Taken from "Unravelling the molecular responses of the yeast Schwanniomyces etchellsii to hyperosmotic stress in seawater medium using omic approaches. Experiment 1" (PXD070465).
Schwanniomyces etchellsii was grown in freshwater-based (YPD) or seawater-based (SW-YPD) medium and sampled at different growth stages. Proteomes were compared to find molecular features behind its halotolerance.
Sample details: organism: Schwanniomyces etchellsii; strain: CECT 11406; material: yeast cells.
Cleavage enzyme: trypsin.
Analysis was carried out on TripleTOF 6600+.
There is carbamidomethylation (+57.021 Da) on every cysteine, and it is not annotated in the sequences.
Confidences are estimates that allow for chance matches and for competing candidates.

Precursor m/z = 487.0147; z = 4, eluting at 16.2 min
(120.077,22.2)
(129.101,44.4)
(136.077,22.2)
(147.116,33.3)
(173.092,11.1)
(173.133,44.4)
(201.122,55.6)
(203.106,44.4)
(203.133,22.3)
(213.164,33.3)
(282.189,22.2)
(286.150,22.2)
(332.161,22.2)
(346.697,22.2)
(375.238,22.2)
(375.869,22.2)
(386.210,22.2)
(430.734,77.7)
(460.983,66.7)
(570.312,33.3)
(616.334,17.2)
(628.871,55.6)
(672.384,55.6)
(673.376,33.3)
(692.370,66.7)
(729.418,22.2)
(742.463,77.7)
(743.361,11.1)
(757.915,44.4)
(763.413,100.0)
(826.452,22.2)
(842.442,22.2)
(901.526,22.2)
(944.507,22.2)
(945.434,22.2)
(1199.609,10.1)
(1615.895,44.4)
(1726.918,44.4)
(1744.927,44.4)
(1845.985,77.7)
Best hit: VTETEELNKTKPLWTR, probability 90%
Monoisotopic mass: 1944.0316 Da; Error: -1.0 ppm; Matched intensity: 31%; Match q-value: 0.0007; Residues the ladder does not order: L7-K9, T10-K11, P12-R16
Peak assignments:
(120.077,22.2) = ?
(129.101,44.4) = ?
(136.077,22.2) = ?
(147.116,33.3) = ?
(173.092,11.1) = ?
(173.133,44.4) = ?
(201.122,55.6) = b2
(203.106,44.4) = ?
(203.133,22.3) = ?
(213.164,33.3) = ?
(282.189,22.2) = ?
(286.150,22.2) = ?
(332.161,22.2) = ?
(346.697,22.2) = ?
(375.238,22.2) = ?
(375.869,22.2) = ?
(386.210,22.2) = ?
(430.734,77.7) = ?
(460.983,66.7) = ?
(570.312,33.3) = ?
(616.334,17.2) = ?
(628.871,55.6) = y10++
(672.384,55.6) = y5
(673.376,33.3) = ?
(692.370,66.7) = ?
(729.418,22.2) = ?
(742.463,77.7) = ?
(743.361,11.1) = ?
(757.915,44.4) = y12++
(763.413,100.0) = ?
(826.452,22.2) = b14-H2O++
(842.442,22.2) = ?
(901.526,22.2) = y7
(944.507,22.2) = ?
(945.434,22.2) = ?
(1199.609,10.1) = ?
(1615.895,44.4) = y13
(1726.918,44.4) = y14-H2O
(1744.927,44.4) = y14
(1845.985,77.7) = y15